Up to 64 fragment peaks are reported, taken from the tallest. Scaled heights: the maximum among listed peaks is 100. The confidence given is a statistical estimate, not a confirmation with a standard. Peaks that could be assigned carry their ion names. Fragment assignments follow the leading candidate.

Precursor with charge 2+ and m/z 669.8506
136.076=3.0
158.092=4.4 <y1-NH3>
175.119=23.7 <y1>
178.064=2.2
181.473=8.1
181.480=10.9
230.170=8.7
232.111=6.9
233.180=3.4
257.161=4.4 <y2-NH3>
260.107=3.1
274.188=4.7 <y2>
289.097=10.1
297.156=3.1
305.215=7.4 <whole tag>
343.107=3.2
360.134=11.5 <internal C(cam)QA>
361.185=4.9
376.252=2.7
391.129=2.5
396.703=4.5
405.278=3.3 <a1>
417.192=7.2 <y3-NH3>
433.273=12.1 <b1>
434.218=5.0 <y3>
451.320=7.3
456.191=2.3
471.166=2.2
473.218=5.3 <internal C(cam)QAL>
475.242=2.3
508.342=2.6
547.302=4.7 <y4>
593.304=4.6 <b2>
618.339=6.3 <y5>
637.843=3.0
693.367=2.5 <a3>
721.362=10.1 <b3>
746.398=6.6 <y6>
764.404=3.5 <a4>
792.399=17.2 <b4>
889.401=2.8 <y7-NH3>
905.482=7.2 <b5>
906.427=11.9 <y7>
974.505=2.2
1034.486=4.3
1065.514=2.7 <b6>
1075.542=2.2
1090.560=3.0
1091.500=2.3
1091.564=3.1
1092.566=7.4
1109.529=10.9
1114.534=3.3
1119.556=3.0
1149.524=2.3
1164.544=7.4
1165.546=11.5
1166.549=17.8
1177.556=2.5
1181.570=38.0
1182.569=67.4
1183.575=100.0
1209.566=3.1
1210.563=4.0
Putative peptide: (tmtpro)-QC(cam)QALC(cam)VR
Confidence: 99%
Close rivals: none
Modified residues: a TMTpro tag on the N-terminus, carbamidomethylation on C2 and carbamidomethylation on C6
Precursor mass error: -0.2 ppm
Intensity explained: 30%
Backbone bonds with an ion: 7 of 7
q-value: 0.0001
Source protein: Ras and Rab interactor 1 (Rin1, Q921Q7)
Location: 99-106
Protein's organism: Mus musculus
Precursor neutral mass: 1337.687 Da
Stretches of unproven order: none

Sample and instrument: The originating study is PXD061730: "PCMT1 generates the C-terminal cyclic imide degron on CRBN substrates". The study covers Homo sapiens and Mus musculus. Cleavage enzyme: trypsin. Measured on Orbitrap Eclipse (HCD).